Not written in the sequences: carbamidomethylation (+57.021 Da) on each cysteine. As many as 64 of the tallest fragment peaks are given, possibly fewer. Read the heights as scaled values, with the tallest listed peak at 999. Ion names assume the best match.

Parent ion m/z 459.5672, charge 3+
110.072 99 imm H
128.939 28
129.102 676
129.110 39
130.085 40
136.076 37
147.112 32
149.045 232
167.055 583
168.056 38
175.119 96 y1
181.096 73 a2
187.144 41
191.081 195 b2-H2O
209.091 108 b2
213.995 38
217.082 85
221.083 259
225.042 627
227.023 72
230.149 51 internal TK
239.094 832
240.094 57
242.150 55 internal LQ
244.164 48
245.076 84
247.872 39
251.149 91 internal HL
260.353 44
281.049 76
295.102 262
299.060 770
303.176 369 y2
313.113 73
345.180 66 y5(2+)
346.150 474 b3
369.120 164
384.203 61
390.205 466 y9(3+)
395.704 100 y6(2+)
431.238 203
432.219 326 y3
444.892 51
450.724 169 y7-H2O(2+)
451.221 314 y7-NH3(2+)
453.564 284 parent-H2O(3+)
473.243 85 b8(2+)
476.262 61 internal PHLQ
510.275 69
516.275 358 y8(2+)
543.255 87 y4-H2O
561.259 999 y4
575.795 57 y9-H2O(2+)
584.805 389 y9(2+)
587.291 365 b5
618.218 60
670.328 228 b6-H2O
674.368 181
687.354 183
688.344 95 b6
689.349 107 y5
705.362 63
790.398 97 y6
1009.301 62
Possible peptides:
1) (-17.03)-QPHLQTKEEQR, probability 99%
Formula: C58H93N19O20
Monoisotopic mass: 1375.6844 Da
Cleavages seen: 8 of 10
From protein: Nucleolar and spindle-associated protein 1 (NUSAP1, Q9BXS6)
Residues: 405-415
Organism: Homo sapiens
Order taken from the database: Q1-P2, L4-Q5

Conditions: Taxon: Homo sapiens. The digestion used trypsin. Fragmentation: HCD.